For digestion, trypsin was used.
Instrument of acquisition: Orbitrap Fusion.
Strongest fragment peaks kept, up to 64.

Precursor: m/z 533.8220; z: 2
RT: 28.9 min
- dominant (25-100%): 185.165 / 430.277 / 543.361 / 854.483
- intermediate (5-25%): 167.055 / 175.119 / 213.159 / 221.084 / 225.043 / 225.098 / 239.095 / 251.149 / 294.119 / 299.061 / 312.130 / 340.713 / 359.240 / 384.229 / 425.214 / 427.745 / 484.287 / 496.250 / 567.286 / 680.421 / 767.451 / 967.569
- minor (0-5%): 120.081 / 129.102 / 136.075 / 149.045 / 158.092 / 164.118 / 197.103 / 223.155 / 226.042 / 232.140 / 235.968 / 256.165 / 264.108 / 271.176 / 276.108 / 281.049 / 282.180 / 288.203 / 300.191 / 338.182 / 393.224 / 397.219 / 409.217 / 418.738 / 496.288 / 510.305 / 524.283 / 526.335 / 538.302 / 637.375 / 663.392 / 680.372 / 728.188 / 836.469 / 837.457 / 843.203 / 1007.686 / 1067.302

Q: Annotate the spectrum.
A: y1 +R (175.119) | y2 +I (288.203) | y3 +A (359.240) | y4 +A (430.277) | y5 +L (543.361) | y6 +H (680.421) | y6++ (340.713) | y7 +S (767.451) | y7++ (384.229) | y8 +S (854.483) | y8++ (427.745) | y9 +I (967.569) | y9++ (484.287) | b2 +VI (213.159) | b3 +S (300.191) | b5 +SH (524.283) | y1-NH3 (158.092) | y2-NH3 (271.176) | y5-NH3 (526.335) | y6-NH3 (663.392) | y8-H2O (836.469) | y8-NH3 (837.457) | y8-H2O++ (418.738) | b3-H2O (282.180) | a2 (185.165) | a5 (496.288) | SH-CO internal (197.103) | HL-CO internal (223.155) | SH internal (225.098) | HL internal (251.149) | LAA internal (256.165) | SSH-H2O internal (294.119) | SSH internal (312.130) | SHL internal (338.182) | HLAA internal (393.224) | SHLA internal (409.217) | ISSH internal (425.214)

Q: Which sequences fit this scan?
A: VISSHLAAIR
Confidence in the match: confident, 99%
Other possibilities: n/a

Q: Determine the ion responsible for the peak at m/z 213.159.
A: The peak at m/z 213.159 is b2: the first 2 residues (VI), charge 1+.

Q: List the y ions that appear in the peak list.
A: y1, y2, y3, y4, y5, y6, y7, y8 and y9.